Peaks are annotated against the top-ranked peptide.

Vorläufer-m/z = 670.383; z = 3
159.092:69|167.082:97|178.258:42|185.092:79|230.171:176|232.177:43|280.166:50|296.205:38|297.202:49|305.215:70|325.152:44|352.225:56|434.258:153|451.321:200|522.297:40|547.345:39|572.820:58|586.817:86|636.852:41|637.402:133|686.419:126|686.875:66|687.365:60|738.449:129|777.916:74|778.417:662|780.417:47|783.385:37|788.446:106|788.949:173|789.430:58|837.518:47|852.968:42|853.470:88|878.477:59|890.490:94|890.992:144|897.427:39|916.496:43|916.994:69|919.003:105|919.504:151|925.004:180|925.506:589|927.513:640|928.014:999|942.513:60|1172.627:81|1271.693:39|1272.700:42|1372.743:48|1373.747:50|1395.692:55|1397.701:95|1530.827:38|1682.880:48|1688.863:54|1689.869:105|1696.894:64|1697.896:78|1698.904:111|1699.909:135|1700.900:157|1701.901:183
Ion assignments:
451.321 → y1+
788.949 → y10++ isotope
434.258 → b1+
637.402 → y2+
738.449 → y3+
686.419 → b3-NH3+
788.446 → y10++
586.817 → b7++
1172.627 → b7+
305.215 → intact tag
159.092 → imm W
686.875 → b9++
352.225 → b3++
1373.747 → b9+ isotope
1372.743 → b9+
837.518 → y4+
1272.700 → b8+ isotope
522.297 → b6++
547.345 → b2+
1271.693 → b8+
Peptide: [TMTpro]-ELRPNEEVTWK[TMTpro] (confidence 99%)
Mods: a TMTpro tag on the N-terminus and a TMTpro tag on K11
Elemental formula: C78[13C]14H147N19[15N]4O26
Explained intensity: 22%
Cleavages seen: 8 of 10
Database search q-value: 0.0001
Source protein: NADH dehydrogenase [ubiquinone] 1 beta subcomplex subunit 1 (Ndufb1, P0DN34)
Location: 47-57
Protein's organism: Mus musculus
Observed mass: 2008.127 Da

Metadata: The sample is from Mus musculus. The sample: material: heart. Proteins were subjected to digestion with trypsin. Note that the data were acquired on Orbitrap Fusion Lumos with HCD fragmentation.